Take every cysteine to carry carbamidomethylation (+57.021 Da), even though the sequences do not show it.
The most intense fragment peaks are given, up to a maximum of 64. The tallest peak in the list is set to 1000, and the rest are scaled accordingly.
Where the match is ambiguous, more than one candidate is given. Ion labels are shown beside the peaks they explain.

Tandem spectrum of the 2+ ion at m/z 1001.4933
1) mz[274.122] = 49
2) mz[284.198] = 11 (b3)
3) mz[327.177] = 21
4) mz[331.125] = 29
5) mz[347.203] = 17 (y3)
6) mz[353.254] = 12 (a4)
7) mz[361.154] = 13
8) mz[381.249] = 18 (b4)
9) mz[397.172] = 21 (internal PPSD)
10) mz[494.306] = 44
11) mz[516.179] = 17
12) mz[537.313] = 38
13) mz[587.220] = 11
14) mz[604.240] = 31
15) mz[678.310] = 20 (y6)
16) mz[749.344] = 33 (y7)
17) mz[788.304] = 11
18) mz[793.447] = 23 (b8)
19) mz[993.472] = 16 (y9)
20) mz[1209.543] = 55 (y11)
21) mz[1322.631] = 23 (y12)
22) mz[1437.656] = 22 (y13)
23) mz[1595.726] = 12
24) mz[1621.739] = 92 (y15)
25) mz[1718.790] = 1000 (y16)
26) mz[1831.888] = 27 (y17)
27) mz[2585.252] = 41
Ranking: {"LGLPPSDISEMLASEDATR": 0.99}
Chemical formula: C84H140N22O32S
Precursor mass error: -0.2 ppm
Cleavages seen: 10 of 18
Taxon: Nitrososphaera viennensis
Observed mass: 2000.972 Da
Stretches of unproven order: L1-G2, P5-S6, S9-E10, M11-L12, S14-D16, A17-R19

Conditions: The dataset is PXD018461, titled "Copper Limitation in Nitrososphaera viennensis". Sample organism: Nitrososphaera viennensis EN76. Sample details: strain: EN76; material: cells; treatment: copper limitation (TETA chelator); time: 13 days; extract: TRIzol protein extract. Protease: trypsin. Which instrument? Q Exactive Plus. These are deconvoluted peaks, so an ion of higher charge, the precursor included, can appear at its 1+ m/z.